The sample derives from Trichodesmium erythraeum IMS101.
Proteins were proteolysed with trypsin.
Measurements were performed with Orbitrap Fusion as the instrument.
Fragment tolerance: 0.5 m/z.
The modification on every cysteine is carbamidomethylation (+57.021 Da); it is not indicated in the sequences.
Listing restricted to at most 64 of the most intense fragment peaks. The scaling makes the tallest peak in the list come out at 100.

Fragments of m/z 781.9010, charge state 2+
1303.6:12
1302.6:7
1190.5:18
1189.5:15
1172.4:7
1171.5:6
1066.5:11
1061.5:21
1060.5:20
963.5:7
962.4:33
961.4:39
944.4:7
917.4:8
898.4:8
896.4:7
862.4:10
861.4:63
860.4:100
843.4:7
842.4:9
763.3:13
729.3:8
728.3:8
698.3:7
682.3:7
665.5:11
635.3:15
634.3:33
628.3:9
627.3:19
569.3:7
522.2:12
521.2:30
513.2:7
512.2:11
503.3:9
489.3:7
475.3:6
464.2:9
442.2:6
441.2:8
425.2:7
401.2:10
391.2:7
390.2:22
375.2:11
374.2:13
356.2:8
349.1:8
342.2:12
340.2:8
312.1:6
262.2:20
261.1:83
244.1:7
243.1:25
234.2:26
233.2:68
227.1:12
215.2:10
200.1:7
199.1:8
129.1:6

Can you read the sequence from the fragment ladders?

The neutral mass is 1561.787 Da for the 2+ precursor at m/z 781.9010.

Reading from the C-terminal end, the y series starts at water plus a proton (19.018):
y? 349.1: +330.1 = an unassigned stretch
y? 464.2: +115.1 = D
y? 521.2: +57.0 = G
y? 634.3: +113.1 = L/I
y? 763.3: +129.0 = E
y? 860.4: +97.1 = P
y? 961.4: +101.0 = T
y? 1060.5: +99.1 = V
y? 1189.5: +129.0 = E
y? 1302.6: +113.1 = L/I
From the last y ion to the whole peptide (MH+): 260.2 = a gap, perhaps E + M, or F + L/I, or L/I + M(+15.99), or P + Y

b series, read from the N-terminus, beginning at a proton (1.007):
b2 261.1: +260.1 = a gap, perhaps E + M, or F + L/I, or L/I + M(+15.99), or P + Y
b3 374.2: +113.1 = L/I
b4 503.3: +129.1 = E

Putting the steps together: (260.1 Da)LEVTPELGD(330.1 Da). This is not a full sequence. I and L are not distinguished.

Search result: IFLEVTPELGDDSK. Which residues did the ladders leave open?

260.1 = IF (calculated 260.152)
330.1 = DSK (calculated 330.154)
Calculated mass 1561.788 Da; observed 1561.787 Da.

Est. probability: 99%
Labelled peaks: y3 349.1 | y4 464.2 | y5 521.2 | y6 634.3 | y7 763.3 | y8 860.4 | y9 961.4 | y10 1060.5 | y11 1189.5 | y12 1302.6 | b2 261.1 | b3 374.2 | b4 503.3 | y1-H2O 129.1 | y8-H2O 842.4 | y9-NH3 944.4 | y11-H2O 1171.5 | y11-NH3 1172.4 | b2-H2O 243.1 | b3-H2O 356.2 | a2 233.2 | a4 475.3 | y5 iso1 522.2 | y6 iso1 635.3 | y8 iso1 861.4